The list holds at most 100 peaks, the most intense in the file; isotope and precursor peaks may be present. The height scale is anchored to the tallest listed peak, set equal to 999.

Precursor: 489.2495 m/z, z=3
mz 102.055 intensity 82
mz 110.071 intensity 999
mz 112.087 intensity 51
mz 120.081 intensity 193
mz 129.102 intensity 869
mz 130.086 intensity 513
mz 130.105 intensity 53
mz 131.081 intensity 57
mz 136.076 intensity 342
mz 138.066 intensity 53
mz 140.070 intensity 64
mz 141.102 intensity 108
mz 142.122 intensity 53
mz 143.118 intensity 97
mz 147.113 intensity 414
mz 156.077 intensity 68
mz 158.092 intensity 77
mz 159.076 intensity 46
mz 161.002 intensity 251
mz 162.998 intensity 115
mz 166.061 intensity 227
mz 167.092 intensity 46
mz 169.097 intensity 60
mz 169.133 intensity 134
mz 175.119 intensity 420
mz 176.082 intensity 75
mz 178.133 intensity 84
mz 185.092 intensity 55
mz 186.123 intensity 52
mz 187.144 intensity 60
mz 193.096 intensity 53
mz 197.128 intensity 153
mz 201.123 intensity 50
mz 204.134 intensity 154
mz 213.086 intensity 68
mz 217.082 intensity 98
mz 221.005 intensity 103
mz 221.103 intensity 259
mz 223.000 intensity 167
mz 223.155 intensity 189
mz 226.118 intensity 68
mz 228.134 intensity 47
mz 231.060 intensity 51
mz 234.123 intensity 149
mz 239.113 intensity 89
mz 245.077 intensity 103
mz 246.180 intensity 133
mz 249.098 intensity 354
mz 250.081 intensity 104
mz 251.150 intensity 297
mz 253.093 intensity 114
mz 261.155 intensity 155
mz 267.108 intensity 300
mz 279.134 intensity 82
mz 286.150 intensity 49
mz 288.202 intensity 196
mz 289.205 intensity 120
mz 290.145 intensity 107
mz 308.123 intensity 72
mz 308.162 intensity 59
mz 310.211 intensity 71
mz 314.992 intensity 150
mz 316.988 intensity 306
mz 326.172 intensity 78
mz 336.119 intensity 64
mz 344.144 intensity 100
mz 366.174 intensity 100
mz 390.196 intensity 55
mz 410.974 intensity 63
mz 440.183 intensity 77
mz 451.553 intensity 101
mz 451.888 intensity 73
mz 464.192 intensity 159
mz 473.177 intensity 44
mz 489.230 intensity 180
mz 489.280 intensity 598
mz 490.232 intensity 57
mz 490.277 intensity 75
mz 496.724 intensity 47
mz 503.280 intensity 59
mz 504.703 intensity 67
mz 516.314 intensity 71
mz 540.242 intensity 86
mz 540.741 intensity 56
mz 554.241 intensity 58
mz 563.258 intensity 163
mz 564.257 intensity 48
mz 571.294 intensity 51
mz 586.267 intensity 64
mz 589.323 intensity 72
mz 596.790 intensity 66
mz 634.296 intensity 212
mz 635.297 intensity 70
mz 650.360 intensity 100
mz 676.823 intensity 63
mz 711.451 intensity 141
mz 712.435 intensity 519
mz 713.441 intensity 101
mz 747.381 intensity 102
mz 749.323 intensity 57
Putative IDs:
- LHDYYK[Carbamidomethyl]DEVVK - 40%
- LHD[Carbamidomethyl]YYKDEVVK - 25%
- another sequence or form - 35%
The doubt is over which residue is modified.
Measured neutral mass: 1464.727 Da
Ion assignments (first sequence):
m/z 102.06: imm E
m/z 110.07: imm H
m/z 129.10: y1-H2O
m/z 130.09: y1-NH3
m/z 130.11: y1-H2O 13C
m/z 136.08: imm Y
m/z 147.11: y1
m/z 223.16: a2
m/z 246.18: y2
m/z 251.15: b2
m/z 344.14: int DEV
m/z 366.17: b3
m/z 451.55: y10+++
m/z 451.89: y10+++ 13C
m/z 496.72: b7++
m/z 589.32: y5
m/z 676.82: y10++

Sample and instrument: The material is from Escherichia coli. Proteins were digested with trypsin. The measurements used Q Exactive as the mass spectrometer and HCD for fragmentation.